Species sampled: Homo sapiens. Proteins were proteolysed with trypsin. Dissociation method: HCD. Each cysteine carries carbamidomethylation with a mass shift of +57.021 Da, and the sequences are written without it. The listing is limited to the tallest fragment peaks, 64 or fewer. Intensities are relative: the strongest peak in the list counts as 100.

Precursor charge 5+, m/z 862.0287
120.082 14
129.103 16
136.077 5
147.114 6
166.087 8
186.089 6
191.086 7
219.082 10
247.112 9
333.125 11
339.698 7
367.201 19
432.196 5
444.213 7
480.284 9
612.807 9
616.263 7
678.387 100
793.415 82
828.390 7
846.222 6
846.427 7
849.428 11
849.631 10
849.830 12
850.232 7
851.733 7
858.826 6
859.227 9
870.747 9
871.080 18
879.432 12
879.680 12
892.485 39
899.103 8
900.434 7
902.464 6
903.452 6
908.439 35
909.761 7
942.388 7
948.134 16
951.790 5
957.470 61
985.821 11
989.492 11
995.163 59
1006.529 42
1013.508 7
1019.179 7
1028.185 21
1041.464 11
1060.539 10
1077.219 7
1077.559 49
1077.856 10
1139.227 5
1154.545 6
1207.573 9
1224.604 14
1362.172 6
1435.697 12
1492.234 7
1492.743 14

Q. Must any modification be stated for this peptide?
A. Yes, specifically oxidation on M29.

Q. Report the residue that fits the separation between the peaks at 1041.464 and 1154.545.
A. A gap of 113.081 fits leucine or isoleucine (L/I), residue mass 113.084.

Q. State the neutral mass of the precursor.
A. The m/z less the proton mass (1.00728), all multiplied by 5, is 4305.107 Da.

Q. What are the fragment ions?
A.
- 147.114: y1
- 367.201: y3
- 480.284: y4
- 678.387: y6
- 339.698: y6(2+)
- 793.415: y7
- 892.485: y8
- 1006.529: y9
- 1077.559: y10
- 1224.604: y11
- 612.807: y11(2+)
- 1013.508: y28(3+)
- 444.213: b4
- 616.263: b6
- 942.388: b8
- 1041.464: b9
- 1154.545: b10
- 851.733: b23(3+)
- 870.747: b24(3+)
- 1362.172: b25(2+)
- 908.439: b25(3+)
- 1435.697: b26(2+)
- 957.470: b26(3+)
- 1492.234: b27(2+)
- 995.163: b27(3+)
- 1028.185: b28(3+)
- 129.103: y1-18
- 989.492: y9-17
- 1060.539: y10-17
- 1207.573: y11-17
- 186.089: AN internal
- 191.086: M[+15.9949]A-28 internal
- 219.082: M[+15.9949]A internal
- 247.112: VM[+15.9949] internal
- 333.125: M[+15.9949]AN internal
- 432.196: VM[+15.9949]AN internal
- 120.082: imm F
- 136.077: imm Y
- 871.080: b24(3+)+i
- 1492.743: b27(2+)+i

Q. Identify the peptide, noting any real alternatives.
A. ADKEGDYYVLNGSKMWISSAEHAGLFLVM[+15.9949]ANVDPTIGYK (0.99)

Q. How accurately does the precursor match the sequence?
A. Against the calculated m/z of 862.0225, the error is +7.2 ppm.

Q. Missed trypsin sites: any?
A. Number missed: 2, directly after K3 and K14.